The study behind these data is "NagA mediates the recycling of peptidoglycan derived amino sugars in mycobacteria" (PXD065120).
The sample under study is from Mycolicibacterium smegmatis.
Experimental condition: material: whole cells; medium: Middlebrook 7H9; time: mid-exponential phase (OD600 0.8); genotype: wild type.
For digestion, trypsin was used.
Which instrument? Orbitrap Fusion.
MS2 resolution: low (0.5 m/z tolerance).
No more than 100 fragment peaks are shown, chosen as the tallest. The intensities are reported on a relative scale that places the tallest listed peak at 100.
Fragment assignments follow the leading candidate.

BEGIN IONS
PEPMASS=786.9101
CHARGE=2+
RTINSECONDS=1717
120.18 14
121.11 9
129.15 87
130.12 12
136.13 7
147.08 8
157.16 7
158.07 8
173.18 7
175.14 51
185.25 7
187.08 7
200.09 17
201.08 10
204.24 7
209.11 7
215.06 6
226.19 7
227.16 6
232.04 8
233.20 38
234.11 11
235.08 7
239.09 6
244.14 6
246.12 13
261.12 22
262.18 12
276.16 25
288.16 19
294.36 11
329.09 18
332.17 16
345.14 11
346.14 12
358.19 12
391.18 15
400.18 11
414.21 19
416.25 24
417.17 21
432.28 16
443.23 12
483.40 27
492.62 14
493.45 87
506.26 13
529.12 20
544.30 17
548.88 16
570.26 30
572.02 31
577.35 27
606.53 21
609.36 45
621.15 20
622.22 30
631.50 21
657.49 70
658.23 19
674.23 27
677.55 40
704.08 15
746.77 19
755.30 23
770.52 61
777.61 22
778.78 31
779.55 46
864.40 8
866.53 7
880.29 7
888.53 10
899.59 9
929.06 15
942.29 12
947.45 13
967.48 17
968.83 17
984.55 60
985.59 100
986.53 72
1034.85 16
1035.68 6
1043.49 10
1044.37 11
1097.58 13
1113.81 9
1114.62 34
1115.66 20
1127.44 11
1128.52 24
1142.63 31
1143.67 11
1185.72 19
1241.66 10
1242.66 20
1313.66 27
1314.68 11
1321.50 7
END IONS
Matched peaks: y1 +R = 175.14; y3 +AV = 345.14; y4 +A = 416.25; y5 +K = 544.30; y6 +N = 658.23; y9 +PDN = 984.55; y10 +E = 1113.81; y12 +GA = 1241.66; b2 +LF = 261.12; b3 +A = 332.17; y1-18 = 157.16; y1-17 = 158.07; y9-17 = 967.48; b2-17 = 244.14; a2 = 233.20; a5 = 432.28; parent-17^2+ = 778.78; imm F = 120.18
Candidate: LFAGAEPDNNKAAVR
Est. probability: 99%
Modified residues: none
Error: +0.0 ppm
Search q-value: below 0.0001
Taxon: Mycolicibacterium smegmatis
Measured neutral mass: 1571.806 Da